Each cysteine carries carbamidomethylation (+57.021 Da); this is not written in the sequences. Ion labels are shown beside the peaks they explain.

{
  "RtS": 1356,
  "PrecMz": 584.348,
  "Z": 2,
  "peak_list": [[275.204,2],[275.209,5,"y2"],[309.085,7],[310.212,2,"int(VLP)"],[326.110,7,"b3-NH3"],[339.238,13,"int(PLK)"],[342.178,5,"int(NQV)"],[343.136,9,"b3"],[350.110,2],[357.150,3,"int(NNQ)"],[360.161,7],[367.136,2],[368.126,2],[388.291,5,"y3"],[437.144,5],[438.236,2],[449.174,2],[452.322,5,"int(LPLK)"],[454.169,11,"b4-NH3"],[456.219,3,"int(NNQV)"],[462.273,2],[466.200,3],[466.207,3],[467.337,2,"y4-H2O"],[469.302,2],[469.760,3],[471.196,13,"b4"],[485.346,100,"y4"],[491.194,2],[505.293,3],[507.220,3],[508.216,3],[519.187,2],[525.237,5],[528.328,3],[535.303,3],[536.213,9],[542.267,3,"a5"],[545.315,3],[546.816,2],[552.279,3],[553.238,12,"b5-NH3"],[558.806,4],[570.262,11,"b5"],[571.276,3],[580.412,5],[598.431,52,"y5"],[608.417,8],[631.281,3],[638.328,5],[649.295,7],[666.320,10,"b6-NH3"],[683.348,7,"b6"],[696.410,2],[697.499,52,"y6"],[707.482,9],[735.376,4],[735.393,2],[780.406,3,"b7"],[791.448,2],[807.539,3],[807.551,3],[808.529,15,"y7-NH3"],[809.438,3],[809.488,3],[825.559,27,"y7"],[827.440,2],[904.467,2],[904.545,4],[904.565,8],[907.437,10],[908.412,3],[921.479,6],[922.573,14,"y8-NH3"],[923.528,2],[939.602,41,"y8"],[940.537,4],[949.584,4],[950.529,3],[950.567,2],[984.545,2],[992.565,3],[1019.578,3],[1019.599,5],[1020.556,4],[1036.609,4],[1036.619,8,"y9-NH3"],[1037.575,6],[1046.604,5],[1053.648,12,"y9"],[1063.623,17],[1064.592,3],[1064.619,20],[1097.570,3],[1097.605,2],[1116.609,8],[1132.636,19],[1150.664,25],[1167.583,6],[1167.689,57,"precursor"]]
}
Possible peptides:
1. NNNQVLPLKK (prob. 0.99)
Modified residues: none; Calculated mass: 1166.6772 Da; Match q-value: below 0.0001; Protein: Periplasmic beta-glucosidase (bglX, A0A3M7L6Z4); Position in protein: 404-413; Organism: Chryseobacterium nematophagum; Observed mass: 1166.681 Da; Residues the ladder does not order: none

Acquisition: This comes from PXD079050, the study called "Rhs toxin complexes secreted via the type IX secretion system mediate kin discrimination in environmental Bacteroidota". Biological source: Chryseobacterium nematophagum. The sample: material: culture supernatant (secreted proteins); genotype: wild type; time: overnight culture; extract: TCA precipitation. Digestion: trypsin. Note that the instrument was timsTOF HT.